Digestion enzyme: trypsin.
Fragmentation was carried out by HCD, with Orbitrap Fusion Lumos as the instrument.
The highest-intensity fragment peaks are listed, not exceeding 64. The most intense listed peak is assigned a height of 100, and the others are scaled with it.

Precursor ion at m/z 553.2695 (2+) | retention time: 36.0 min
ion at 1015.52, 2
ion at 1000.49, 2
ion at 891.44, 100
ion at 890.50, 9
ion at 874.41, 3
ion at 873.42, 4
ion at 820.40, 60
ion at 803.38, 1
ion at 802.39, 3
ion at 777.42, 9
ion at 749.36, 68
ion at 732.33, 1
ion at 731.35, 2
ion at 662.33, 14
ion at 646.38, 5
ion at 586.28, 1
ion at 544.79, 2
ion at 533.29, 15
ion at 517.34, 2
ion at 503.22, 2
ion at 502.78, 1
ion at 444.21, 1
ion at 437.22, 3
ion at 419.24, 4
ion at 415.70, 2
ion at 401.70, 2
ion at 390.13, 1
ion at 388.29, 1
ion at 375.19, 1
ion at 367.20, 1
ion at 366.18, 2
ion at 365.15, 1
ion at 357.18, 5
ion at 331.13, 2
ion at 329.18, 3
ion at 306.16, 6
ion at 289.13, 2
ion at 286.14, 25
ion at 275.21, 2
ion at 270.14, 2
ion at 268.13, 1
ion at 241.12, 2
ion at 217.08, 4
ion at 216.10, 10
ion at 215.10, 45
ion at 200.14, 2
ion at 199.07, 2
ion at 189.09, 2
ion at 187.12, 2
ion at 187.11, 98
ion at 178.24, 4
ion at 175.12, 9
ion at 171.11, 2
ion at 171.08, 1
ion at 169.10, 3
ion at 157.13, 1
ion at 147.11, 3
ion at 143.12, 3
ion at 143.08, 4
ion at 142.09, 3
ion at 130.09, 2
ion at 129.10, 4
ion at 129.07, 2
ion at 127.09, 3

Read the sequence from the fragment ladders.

With a charge of 2+, the precursor at m/z 553.2695 amounts to 1104.524 Da as a neutral molecule.

Starting from water plus a proton (19.018), the y series reads from the C-terminus:
y1 175.12: +156.10 = R
y2 306.16: +131.04 = M
y3 419.24: +113.08 = L/I
y4 533.29: +114.05 = N
y5 662.33: +129.04 = E
y6 749.36: +87.03 = S
y7 820.40: +71.04 = A
y8 891.44: +71.04 = A
MH+ exceeds the last y ion by 214.09, corresponding to possibly D + V

b ladder, starting at 1.007 for a proton, read from the N-terminus:
b2 215.10: +214.09 = possibly D + V
b3 286.14: +71.04 = A
b4 357.18: +71.04 = A
b5 444.21: +87.03 = S

Sequence with mass gaps: (214.09 Da)AASENLMR. L is written for L/I.

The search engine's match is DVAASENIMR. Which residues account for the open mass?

214.09 = DV (calculated 214.095)
The whole peptide comes to 1104.523 Da, against 1104.524 measured.

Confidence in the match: 0.99
Assigned peaks: int. AA = 143.08, int. VA-CO = 143.12, int. VA = 171.11, y1 = 175.12, a2 = 187.11, int. SE-CO = 189.09, int. SE-H2O = 199.07, b2 = 215.10, int. SE = 217.08, b3-H2O = 268.13, b3 = 286.14, y2-NH3 = 289.13, y2 = 306.16, int. SEN = 331.13, b4 = 357.18, y6-H2O++ = 366.18, y6++ = 375.19, y7-H2O++ = 401.70, y3 = 419.24, y8-H2O++ = 437.22, b5 = 444.21, y4 = 533.29, y5 = 662.33, y6-H2O = 731.35, y6 = 749.36, y7-H2O = 802.39, y7-NH3 = 803.38, y7 = 820.40, y8-H2O = 873.42, y8-NH3 = 874.41, y8 = 891.44
Another precursor seems to contribute: TNLMEELKK [z=2] - y1 = 147.11, b2 = 216.10, y2 = 275.21, b3 = 329.18, y3 = 388.29, y4 = 517.34, y5 = 646.38, y6 = 777.42, y7 = 890.50